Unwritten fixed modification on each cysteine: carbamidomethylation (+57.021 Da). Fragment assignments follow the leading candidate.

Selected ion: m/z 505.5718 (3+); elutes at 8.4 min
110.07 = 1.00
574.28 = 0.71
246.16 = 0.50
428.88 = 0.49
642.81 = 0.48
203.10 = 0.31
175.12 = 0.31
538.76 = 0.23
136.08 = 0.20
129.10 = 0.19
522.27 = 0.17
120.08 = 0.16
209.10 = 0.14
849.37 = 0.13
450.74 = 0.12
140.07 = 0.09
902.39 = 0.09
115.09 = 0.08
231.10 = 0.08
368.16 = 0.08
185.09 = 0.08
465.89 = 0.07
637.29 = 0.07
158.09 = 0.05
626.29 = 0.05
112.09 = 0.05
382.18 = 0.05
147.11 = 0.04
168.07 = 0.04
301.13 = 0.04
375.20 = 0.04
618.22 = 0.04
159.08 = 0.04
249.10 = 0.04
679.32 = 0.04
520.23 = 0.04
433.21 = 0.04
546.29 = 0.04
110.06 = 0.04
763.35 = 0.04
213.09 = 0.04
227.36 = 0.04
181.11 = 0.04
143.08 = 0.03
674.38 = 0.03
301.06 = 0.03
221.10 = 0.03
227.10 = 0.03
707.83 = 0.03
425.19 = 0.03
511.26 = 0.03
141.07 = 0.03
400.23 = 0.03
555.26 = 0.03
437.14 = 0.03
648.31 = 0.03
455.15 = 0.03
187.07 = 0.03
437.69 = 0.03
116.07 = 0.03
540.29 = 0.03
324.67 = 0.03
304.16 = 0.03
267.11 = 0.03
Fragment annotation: 175.12 is y1 +R, 246.16 is y2 +A, 375.20 is y3 +E, 522.27 is y4 +F, 637.29 is y5 +D, 849.37 is y7 +PD, 425.19 is y7++, 538.76 is y9++ +AR, 574.28 is y10++ +A, 642.81 is y11++ +H, 428.88 is y11+++, 231.10 is b2 +TE, 368.16 is b3 +H, 158.09 is y1-NH3, 213.09 is b2-H2O, 324.67 is b6-H2O++, 203.10 is a2, 115.09 is AA-CO internal, 143.08 is AA internal, 181.11 is HA-CO internal, 209.10 is HA internal, 249.10 is EH-H2O internal, 267.11 is EH internal, 110.07 is imm(H), 112.09 is imm(R-NH3), 120.08 is imm(F)
Putative peptide: TEHAARPDDFEAR
How sure: 99%
Chemical formula: C63H95N21O23
Calculated mass: 1513.6910 Da
Precursor mass error: +1.7 ppm
Intensity explained: 73%
Backbone bonds with an ion: 9 of 12
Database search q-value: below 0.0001
From protein: Long-chain-fatty-acid--CoA ligase (MXAN_2959, Q1D855)
Protein positions: 176-188
Species: Myxococcus xanthus
Measured neutral mass: 1513.694 Da

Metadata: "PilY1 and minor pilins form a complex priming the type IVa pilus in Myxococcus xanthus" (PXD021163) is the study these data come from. Material from Myxococcus xanthus DK 1622 was analysed. Conditions of this sample: strain: DK1622 derivative. Digested with trypsin. Spectrometer: Q Exactive.